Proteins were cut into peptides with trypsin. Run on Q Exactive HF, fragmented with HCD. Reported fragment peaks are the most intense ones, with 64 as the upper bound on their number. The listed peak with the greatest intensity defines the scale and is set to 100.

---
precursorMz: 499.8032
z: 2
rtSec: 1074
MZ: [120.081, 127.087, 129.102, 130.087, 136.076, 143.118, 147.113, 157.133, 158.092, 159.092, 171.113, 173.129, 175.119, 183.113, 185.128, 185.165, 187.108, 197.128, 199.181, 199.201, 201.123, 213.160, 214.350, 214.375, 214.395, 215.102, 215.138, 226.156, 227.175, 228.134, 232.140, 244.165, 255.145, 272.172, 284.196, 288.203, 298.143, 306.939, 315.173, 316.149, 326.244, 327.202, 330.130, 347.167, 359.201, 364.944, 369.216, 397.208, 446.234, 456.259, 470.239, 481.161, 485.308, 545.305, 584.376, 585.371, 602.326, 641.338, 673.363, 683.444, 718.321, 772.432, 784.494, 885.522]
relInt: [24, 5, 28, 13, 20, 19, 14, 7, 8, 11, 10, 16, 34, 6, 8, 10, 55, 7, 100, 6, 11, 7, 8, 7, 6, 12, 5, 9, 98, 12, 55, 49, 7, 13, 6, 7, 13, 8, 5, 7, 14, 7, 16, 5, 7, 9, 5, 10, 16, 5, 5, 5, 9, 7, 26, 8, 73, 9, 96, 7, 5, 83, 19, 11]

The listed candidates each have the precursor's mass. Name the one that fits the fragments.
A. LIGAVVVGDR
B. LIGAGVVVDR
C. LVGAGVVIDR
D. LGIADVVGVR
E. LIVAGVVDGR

Option E, LIVAGVVDGR.

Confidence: high, 99%
Interpreted peaks: 175.119 is y1+ | 232.140 is y2+ | 347.167 is y3+ | 446.234 is y4+ | 545.305 is y5+ | 602.326 is y6+ | 673.363 is y7+ | 772.432 is y8+ | 885.522 is y9+ | 227.175 is b2+ | 326.244 is b3+ | 158.092 is y1-NH3+ | 199.181 is a2+ | 143.118 is VA-CO internal | 171.113 is VA internal | 185.165 is IV-CO internal | 187.108 is VD-CO internal | 213.160 is IV internal | 215.102 is VD internal | 228.134 is VAG internal | 284.196 is IVA internal | 327.202 is VAGV internal